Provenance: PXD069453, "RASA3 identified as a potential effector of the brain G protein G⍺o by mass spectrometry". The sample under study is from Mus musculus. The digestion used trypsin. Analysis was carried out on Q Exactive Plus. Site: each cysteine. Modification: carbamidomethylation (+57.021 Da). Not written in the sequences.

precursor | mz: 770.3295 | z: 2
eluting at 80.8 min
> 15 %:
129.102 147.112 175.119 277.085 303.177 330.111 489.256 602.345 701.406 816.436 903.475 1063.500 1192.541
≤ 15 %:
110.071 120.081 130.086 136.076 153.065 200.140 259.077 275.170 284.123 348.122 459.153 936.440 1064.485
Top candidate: EAM(+15.99)ECSDVIWQR
Confidence in the match: 95%
Formula: C63H98N18O23S2
Error: -3.2 ppm
Cleavages seen: 9 of 11
Species: Mus musculus
Precursor neutral mass: 1538.644 Da
Residues the ladder does not order: E1-M3
Ion assignments: 175.119 y1+ | 303.177 y2+ | 489.256 y3+ | 602.345 y4+ | 701.406 y5+ | 816.436 y6+ | 903.475 y7+ | 1063.500 y8+ | 1192.541 y9+ | 348.122 b3+ | 284.123 b3-CH4SO+ | 330.111 b3-H2O+ | 459.153 b4-H2O+ | 259.077 int(M(+15.99)E-H2O) | 277.085 int(M(+15.99)E)